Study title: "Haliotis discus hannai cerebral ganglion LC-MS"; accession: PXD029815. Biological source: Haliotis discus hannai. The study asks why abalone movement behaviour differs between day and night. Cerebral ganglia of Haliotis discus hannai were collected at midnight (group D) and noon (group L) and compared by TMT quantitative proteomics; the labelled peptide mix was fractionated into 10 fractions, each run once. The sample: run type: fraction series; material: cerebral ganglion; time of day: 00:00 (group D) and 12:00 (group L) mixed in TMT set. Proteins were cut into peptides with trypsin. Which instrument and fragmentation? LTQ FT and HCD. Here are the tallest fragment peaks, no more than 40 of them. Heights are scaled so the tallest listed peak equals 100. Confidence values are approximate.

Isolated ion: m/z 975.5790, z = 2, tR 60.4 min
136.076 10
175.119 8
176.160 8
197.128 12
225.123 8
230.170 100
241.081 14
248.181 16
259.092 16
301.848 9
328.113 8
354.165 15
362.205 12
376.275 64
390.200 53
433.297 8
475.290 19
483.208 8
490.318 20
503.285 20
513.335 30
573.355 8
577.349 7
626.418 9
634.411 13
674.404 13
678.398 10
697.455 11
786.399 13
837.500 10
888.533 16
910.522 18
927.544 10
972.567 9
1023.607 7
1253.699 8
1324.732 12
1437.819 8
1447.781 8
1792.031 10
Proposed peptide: LYK[+229.1629]FEITEALHK[+229.1629]
Confidence in the match: secure
PTMs: a TMT 6/10/11-plex tag on K3 and a TMT 6/10/11-plex tag on K12
Molecular formula: C87[13C]8H150N18[15N]2O23
Matched intensity: 55%
Bonds covered: 8 of 11
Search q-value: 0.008
Order not fixed by the main ion series: L1-Y2, F4-E5, T7-E8
Labelled peaks:
m/z 376.275: y1
m/z 513.335: y2
m/z 626.418: y3
m/z 697.455: y4
m/z 927.544: y6
m/z 837.500: y10²⁺
m/z 634.411: b3
m/z 910.522: b5
m/z 1023.607: b6
m/z 1253.699: b8
m/z 1324.732: b9
m/z 1437.819: b10
m/z 390.200: FEI internal
m/z 136.076: immonium Y
m/z 230.170: cleaved tag